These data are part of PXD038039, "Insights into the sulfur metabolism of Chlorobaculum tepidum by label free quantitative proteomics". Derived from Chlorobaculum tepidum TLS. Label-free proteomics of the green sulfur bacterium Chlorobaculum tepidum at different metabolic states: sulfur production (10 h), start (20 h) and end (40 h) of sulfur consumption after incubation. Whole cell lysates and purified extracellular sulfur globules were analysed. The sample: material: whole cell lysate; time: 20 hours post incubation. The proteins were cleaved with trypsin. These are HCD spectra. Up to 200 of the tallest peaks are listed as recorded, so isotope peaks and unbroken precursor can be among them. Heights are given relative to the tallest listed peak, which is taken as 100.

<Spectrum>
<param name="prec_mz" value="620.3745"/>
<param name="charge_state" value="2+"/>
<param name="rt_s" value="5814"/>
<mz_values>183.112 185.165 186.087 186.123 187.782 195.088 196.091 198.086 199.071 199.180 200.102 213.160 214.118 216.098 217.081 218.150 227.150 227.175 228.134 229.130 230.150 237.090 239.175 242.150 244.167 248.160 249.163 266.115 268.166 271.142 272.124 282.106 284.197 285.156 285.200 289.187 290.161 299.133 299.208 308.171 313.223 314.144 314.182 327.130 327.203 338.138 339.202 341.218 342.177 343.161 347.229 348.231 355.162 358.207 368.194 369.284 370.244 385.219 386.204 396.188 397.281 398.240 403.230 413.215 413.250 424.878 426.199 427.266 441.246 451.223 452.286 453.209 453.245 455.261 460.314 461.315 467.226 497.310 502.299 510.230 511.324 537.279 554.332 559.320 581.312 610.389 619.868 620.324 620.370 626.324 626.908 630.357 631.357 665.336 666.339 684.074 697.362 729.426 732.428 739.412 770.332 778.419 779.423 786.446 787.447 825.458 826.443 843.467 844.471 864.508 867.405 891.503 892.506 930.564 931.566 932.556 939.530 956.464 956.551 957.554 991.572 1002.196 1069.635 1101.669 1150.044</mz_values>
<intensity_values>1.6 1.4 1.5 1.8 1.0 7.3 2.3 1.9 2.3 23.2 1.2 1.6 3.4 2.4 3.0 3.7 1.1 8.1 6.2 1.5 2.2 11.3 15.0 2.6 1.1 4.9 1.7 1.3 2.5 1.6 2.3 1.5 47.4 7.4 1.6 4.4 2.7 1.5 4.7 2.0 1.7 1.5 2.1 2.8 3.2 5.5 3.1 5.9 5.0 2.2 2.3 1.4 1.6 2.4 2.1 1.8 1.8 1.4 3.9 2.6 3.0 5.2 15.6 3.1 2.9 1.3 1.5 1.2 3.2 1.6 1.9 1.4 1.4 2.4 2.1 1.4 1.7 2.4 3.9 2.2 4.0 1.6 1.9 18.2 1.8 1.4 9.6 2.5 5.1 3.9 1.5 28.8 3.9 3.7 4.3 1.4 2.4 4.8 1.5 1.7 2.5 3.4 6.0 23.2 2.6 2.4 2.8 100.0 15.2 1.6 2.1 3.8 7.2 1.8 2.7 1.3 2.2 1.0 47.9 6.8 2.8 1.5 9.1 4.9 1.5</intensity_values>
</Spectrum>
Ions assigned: y2 218.150, y3 289.187, y4 403.230, y5 502.299, y6 559.320, y7 630.357, y8 729.426, y9 786.446, y10 843.467, y11 956.551, y12 1069.635, b3 284.197, b4 397.281, b6 511.324, b7 610.389, y4-H2O 385.219, y4-NH3 386.204, y10-NH3 826.443, y11-NH3 939.530, a4 369.284, int(VI-CO) 185.165, int(NA) 186.087, int(VN-CO) 186.123, int(II-CO) 199.180, int(VI) 213.160, int(VN) 214.118, int(II) 227.175, int(IGG) 228.134, int(GVN) 271.142, int(VNA) 285.156, int(IGGV) 327.203, int(IIGG) 341.218, int(AGVN) 342.177, b3 13C 285.200, y7 13C 631.357, y9 13C 787.447, y10 13C 844.471, y11 13C 957.554
Best match: AVIIGGVAGVNAAK [very high, 99%]
Modifications: none
Molecular formula: C55H98N16O16
Error: -0.2 ppm
Share of listed intensity explained: 64%
Bonds covered: 11 of 13
Protein match: Citrate lyase, subunit2 (CT1088, Q8KDG2)
Location: 11-24
Species: Chlorobaculum tepidum
Neutral mass: 1238.734 Da
Stretches of unproven order: A1-V2, A13-K14
Probably co-isolated: HGITGAQLLVTK, charge 2, m/z 619.37; its peaks: b2 195.088, y2 248.160, b3 308.171, y3 347.229, y4 460.314, b6 537.279, b7 665.336, b8 778.419, b9 891.503, y9 930.564